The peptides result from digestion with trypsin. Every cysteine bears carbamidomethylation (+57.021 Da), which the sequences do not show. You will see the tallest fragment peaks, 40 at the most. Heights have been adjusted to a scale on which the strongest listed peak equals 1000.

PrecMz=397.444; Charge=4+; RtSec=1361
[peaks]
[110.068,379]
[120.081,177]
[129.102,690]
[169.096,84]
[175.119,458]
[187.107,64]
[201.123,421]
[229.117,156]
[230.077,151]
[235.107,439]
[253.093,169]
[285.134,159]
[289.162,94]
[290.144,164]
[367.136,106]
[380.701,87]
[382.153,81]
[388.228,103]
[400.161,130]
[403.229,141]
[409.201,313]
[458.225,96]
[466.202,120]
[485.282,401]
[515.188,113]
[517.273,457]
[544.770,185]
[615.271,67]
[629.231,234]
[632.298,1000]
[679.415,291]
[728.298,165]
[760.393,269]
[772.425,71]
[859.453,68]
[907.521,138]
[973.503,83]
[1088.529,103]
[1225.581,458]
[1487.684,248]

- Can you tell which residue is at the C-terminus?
  Arginine, symbol R.

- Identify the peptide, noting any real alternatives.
  VDFHDNVKDNLDR
Confidence: near certain, 99%

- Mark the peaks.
  y(5) (632.30) | y(1) (175.12) | y(10) (1225.58) | y(4) (517.27) | internal LD-CO (201.12) | y(10)+++ (409.20) | y(6) (760.39) | y(12) (1487.68) | y(9)++ (544.77) | Imm-F (120.08) | internal HD (253.09) | b(6) (728.30) | y(2) (290.14) | internal FH (285.13) | internal LD (229.12) | internal DN (230.08) | y(3) (403.23) | internal DFH (400.16) | internal HDNV (466.20) | internal DFHD (515.19) | internal HDN (367.14) | y(9) (1088.53) | y(11)+++ (458.23) | y(6)++ (380.70) | y(8) (973.50) | y(7) (859.45) | y(5)-NH3 (615.27) | a(2) (187.11)

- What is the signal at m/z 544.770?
  mz=544.770; ion=y(9)++; description=the last 9 residues (DNVKDNLDR), charge 2+